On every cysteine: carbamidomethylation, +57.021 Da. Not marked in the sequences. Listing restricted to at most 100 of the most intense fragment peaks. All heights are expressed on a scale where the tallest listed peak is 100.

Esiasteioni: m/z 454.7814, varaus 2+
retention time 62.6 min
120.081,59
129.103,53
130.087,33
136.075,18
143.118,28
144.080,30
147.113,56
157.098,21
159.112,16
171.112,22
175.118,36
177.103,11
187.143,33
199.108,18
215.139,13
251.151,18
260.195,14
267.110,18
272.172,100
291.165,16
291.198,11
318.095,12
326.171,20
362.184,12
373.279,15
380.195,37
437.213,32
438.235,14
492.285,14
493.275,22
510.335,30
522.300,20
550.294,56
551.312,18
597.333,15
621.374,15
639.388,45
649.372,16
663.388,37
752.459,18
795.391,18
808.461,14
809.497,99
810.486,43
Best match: VGIEHLLK
Reliability: high, 99%
Also possible: none close
Error: -0.9 ppm
Matched intensity: 41%
Cleavages seen: 7 of 7
Interpreted peaks: a2 (129.10); y1-NH3 (130.09); y1 (147.11); b2 (157.10); y2 (260.20); int(IEH-H2O) (362.18); y3 (373.28); int(IEH) (380.20); int(GIEH) (437.21); int(IEHL) (493.28); y4 (510.34); y5-H2O (621.37); y5 (639.39); b6 (649.37); y6 (752.46); y7 (809.50)

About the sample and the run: The sample material stems from Rattus norvegicus. Experimental condition: material: neonatal cardiomyocyte and sympathetic neuron co-culture cells; treatment: co-culture with sympathetic stellate neurons. For digestion, trypsin was used. Tandem mass spectra were obtained on Q Exactive.